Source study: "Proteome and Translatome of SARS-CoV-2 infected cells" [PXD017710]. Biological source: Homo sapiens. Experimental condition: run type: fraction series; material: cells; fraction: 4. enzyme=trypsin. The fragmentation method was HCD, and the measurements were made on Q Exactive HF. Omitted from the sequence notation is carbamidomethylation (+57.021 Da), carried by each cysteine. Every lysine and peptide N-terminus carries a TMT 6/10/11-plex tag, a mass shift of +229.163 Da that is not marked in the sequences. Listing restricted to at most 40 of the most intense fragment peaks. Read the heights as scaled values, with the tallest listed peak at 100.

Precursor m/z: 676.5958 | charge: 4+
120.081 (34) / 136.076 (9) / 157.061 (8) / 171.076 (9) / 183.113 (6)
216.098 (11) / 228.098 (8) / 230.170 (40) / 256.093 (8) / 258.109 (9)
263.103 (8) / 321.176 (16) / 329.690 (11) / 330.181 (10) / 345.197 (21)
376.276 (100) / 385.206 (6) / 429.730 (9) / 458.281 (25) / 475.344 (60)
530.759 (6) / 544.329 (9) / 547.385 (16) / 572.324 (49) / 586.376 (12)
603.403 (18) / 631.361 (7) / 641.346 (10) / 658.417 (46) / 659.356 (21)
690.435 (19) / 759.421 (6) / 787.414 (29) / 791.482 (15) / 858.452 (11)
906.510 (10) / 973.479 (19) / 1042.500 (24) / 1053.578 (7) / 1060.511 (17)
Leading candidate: DLNSQADSLMTSSAFDTSQVK
Chance of being right: 99%
Molecular formula: C108[13C]8H189N27[15N]2O42S; Calculated monoisotopic mass: 2702.3475 Da; Intensity explained: 77%; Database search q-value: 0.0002; Source protein: Spectrin alpha chain, non-erythrocytic 1 (SPTAN1, Q13813); Protein positions: 1716-1736; Organism: Homo sapiens
Ions assigned:
immonium F 120.081
internal SQ 216.098
tag ion 230.170
internal FD 263.103
b1 345.197
y1 376.276
b2 458.281
y2 475.344
a3 544.329
b3 572.324
y3-17 586.376
y3 603.403
a4 631.361
b4-18 641.346
b4 659.356
y4 690.435
a5 759.421
b5 787.414
y5 791.482
b6 858.452
y6 906.510
b7 973.479
b8-18 1042.500
y7 1053.578
b8 1060.511